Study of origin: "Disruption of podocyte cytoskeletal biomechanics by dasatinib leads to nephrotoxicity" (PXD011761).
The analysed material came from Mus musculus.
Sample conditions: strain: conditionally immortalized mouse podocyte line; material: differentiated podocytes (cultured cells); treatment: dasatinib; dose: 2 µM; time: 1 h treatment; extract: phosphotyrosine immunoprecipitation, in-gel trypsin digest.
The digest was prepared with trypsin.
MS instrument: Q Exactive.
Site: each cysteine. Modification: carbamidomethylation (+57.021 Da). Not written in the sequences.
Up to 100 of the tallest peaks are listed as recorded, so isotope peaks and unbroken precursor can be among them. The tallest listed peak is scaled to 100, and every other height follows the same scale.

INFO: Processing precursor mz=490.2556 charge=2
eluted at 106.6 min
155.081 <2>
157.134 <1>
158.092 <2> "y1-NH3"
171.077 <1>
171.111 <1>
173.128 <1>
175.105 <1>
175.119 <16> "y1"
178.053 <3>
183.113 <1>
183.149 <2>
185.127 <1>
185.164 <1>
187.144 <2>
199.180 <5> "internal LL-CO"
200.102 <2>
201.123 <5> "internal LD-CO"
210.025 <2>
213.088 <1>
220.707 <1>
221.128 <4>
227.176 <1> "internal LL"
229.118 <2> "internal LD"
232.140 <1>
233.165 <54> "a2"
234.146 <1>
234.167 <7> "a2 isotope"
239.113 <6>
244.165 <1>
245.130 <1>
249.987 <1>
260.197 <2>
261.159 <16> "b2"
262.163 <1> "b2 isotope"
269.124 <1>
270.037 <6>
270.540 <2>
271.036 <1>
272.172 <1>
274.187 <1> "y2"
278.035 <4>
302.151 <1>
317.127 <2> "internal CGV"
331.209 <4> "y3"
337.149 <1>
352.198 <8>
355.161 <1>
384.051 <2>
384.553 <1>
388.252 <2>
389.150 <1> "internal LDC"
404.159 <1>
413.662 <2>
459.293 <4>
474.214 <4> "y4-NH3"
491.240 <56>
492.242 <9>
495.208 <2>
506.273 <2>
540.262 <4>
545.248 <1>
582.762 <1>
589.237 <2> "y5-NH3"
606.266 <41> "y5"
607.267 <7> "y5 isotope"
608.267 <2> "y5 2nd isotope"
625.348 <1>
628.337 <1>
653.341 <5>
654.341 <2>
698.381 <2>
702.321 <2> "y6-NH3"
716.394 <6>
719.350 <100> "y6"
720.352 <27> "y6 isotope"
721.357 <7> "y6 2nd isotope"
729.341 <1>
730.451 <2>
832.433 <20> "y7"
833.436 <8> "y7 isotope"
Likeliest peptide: FLLDCGVR - 99%
Modifications: only the fixed ones
Explained intensity: 66%
Bond coverage: 6 of 7
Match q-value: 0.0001
Organism: Mus musculus
Precursor neutral mass: 978.497 Da